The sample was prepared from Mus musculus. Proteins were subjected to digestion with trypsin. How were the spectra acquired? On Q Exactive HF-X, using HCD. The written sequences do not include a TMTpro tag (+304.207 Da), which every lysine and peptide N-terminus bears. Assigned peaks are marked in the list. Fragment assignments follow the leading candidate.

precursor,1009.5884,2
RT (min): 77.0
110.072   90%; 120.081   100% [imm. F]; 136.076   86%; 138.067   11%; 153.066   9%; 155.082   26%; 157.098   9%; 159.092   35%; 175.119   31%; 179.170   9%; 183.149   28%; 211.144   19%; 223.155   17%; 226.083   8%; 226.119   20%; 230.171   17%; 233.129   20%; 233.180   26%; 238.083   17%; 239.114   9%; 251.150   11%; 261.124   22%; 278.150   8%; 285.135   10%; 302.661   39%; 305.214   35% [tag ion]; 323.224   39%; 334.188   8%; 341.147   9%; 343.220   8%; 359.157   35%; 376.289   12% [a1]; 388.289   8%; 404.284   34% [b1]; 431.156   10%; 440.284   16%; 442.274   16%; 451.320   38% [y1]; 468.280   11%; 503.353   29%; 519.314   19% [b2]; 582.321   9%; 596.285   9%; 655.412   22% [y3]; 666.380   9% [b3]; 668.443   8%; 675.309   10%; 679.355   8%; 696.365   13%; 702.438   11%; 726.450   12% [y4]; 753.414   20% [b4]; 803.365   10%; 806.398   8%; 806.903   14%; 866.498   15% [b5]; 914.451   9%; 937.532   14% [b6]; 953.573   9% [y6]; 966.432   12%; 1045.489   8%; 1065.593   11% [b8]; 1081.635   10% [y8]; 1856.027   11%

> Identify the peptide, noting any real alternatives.
- VDFSLAGALNAGFK, probability 0.99

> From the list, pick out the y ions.
y1, y3, y4, y6 and y8.